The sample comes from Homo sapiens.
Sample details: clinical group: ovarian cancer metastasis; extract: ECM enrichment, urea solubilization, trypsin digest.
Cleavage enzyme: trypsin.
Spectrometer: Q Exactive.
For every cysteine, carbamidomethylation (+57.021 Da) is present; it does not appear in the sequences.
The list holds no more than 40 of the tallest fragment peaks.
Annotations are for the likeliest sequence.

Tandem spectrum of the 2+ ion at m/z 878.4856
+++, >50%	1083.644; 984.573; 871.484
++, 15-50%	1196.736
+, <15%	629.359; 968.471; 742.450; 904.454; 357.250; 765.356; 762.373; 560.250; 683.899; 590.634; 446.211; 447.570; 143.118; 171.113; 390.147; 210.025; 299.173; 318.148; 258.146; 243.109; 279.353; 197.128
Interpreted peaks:
- 143.12: a2
- 171.11: b2
- 243.11: NQ internal
- 357.25: y3
- 390.15: NQM[+15.9949] internal
- 560.25: b5
- 629.36: y6
- 742.45: y7
- 871.48: y8
- 984.57: y9
- 1083.64: y10
- 1196.74: y11
Assignment: GLNQM[+15.9949]IVIELGTNPLK (confidence 0.98)
Elemental formula: C77H134N20O24S
Calculated monoisotopic mass: 1754.9601 Da
Error: -1.9 ppm
Intensity explained: 85%
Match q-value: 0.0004
Protein match: Decorin (DCN, P07585)
Protein's organism: Homo sapiens
Neutral mass: 1754.957 Da
Residues the ladder does not order: G1-L2, N3-M5, G11-N13, P14-K16